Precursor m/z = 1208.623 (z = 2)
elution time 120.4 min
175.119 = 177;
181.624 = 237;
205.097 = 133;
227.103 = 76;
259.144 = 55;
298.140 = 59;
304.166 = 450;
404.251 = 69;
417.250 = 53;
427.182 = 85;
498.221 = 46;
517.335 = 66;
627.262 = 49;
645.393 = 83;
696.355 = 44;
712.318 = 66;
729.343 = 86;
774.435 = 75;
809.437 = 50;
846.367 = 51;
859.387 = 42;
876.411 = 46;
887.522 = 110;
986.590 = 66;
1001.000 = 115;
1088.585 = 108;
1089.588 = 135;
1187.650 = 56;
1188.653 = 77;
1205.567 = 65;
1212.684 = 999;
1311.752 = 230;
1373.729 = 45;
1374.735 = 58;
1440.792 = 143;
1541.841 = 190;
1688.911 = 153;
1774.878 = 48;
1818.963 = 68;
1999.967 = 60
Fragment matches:
205.097 → b2
304.166 → b3
417.250 → b4
1088.585 → y10
1089.588 → y10 13C
1187.650 → y11
1188.653 → y11 13C
1373.729 → y12
1374.735 → y12 13C
1999.967 → y18
Proposed sequence: GFVIPEAEAEWVGLTLEEAVEK
Match confidence: 90%
Modified residues: none; Monoisotopic mass: 2415.2210 Da; Explained intensity: 24%; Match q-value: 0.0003; Taxon: Cricetulus griseus; Precursor neutral mass: 2415.231 Da; Order taken from the database: G1-F2, P5-E10, G13-K22

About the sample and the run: The origin of the sample is Cricetulus griseus. Sample conditions: strain: CHO-K1GS (non-antibody producing); material: cell pellet; medium: CD FortiCHO with 4 mM L-glutamine; treatment: cycloheximide before harvest; dose: 100 µg/ml for 5 min; time: 96 h (exponential phase). The proteins had been digested by trypsin. Acquired on Orbitrap Eclipse with HCD.